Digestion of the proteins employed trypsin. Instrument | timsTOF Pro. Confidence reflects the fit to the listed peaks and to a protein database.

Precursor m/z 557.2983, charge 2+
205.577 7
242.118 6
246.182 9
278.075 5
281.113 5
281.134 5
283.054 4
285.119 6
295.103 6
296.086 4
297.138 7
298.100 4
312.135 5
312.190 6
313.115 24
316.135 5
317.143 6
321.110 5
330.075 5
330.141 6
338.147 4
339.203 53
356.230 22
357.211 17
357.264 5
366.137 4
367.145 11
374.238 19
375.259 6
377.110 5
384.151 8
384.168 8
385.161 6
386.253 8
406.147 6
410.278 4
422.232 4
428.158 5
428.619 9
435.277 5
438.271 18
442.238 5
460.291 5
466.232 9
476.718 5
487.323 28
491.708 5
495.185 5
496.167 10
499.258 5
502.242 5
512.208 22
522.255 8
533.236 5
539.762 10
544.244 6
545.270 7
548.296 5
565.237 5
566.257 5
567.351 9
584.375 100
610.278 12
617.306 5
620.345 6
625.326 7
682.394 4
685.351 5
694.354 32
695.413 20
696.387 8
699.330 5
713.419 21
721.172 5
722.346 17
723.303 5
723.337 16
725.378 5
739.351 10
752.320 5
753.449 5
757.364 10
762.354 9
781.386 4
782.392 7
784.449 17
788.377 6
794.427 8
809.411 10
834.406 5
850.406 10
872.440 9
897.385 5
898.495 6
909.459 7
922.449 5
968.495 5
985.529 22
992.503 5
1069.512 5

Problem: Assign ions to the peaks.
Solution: y5 584.375, PIQ internal 339.203, y4 487.323, b3-NH3 313.115, b5-H2O 512.208, y9 985.529, y3-H2O 356.230, y6 713.419, y6-H2O 695.413, y3 374.238, PIQV internal 438.271, y6^2+ 357.211, y7 784.449, b7-H2O 722.346, b7-NH3 723.337, b8-H2O 850.406, y5-NH3 567.351, y2 246.182, y6-NH3 696.387, b4-NH3 384.151, b3 330.141, y8 898.495, y9-NH3 968.495, parent-H2O^2+ 548.296, b3-H2O 312.135

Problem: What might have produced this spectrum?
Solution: QSNAEPIQVK
Posterior probability: 99%
Close rivals: none found

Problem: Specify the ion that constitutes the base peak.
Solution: The ion y5 accounts for m/z 584.375: the last 5 residues (PIQVK), charge 1+.

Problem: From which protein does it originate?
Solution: chymotrypsin (LOC110538364, A0A8C7VW18, Oncorhynchus mykiss), residues 113 to 122; number of other genes with the same peptide: 4.

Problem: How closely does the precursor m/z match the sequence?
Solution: With a calculated m/z of 557.2986, the error comes to -0.5 ppm.

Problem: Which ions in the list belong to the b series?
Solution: b3.